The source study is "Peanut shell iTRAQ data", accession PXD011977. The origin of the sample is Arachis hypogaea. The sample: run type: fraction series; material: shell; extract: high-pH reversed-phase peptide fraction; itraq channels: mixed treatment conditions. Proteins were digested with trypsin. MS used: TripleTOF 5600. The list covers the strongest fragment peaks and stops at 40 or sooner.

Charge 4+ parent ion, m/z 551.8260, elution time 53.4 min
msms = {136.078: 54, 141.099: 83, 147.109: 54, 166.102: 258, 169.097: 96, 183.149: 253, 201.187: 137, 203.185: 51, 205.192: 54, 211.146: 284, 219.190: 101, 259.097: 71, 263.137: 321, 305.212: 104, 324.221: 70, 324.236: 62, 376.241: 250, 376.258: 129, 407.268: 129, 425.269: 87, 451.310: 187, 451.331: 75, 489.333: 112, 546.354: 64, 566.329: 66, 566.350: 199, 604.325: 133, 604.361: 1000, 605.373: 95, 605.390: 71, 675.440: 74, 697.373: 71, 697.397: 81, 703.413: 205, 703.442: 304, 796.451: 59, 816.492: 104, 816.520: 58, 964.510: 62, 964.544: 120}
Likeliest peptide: [+304.2054]-AIDVIPLLTPAVMDK[+304.2054]
Est. probability: 99%
Runners-up: nothing close
Mods: an iTRAQ 8-plex tag on the N-terminus and an iTRAQ 8-plex tag on K15
Formula: C87[13C]14H174N22[15N]2O27S
Calculated mass: 2203.3111 Da
Backbone bonds with an ion: 10 of 14
Taxon: Arachis hypogaea
Ions assigned: 451.310 [y1], 566.350 [y2], 697.397 [y3], 796.451 [y4], 964.544 [y6], 376.258 [b1], 489.333 [b2], 604.361 [b3], 703.442 [b4], 816.520 [b5], 675.440 [a4], 305.212 [intact tag], 605.373 [b3 isotope]